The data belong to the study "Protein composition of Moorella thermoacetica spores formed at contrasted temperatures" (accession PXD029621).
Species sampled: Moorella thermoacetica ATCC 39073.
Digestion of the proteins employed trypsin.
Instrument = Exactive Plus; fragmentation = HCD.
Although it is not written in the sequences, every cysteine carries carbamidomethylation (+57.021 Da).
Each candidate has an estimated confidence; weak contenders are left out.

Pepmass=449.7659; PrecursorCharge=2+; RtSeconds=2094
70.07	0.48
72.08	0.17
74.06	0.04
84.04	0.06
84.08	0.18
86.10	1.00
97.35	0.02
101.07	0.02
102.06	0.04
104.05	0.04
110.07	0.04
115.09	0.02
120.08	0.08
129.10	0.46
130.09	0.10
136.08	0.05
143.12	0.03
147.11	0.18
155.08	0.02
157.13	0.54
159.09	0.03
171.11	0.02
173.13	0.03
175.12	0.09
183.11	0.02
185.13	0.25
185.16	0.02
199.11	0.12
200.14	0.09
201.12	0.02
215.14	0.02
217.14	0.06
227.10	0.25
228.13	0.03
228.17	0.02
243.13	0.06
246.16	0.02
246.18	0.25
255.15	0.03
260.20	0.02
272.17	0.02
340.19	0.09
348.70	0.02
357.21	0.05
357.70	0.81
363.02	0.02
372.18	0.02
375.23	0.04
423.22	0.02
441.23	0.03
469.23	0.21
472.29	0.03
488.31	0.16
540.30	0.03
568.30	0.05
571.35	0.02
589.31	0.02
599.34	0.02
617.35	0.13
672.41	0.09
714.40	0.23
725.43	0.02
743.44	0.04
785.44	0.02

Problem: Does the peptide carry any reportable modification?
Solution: No modifications to list.

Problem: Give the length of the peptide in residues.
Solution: Residues: 8.

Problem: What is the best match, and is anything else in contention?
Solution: LAPEIEVK - almost certain

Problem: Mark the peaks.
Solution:
70.07: Imm-P
72.08: Imm-V
84.04: Imm-E-H2O
84.08: Imm-K-NH3
86.10: Imm-L/I
102.06: Imm-E
129.10: y1-H2O
130.09: y1-NH3
147.11: y1
157.13: a2
185.13: b2
199.11: internal-PE-CO
215.14: internal-EI-CO
227.10: internal-PE
228.17: y2-H2O
243.13: internal-EI
246.18: y2
340.19: internal-PEI
348.70: y6-H2O 2+
357.21: y3-H2O
357.70: y6 2+
372.18: internal-EIE
375.23: y3
469.23: internal-PEIE
488.31: y4
568.30: internal-PEIEV
599.34: y5-H2O
617.35: y5
714.40: y6
785.44: y7

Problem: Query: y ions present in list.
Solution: y1, y2, y3, y4, y5, y6 and y7.

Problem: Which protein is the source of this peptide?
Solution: Cob(I)yrinic acid a,c-diamide adenosyltransferase (Moth_1351, Q2RIS5), residues 57 to 64 (not unique: other genes encoding it, 1).

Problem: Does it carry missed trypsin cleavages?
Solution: None present.

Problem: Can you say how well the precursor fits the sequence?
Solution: The calculated m/z equals 449.7658; accordingly, the error equals +0.1 ppm.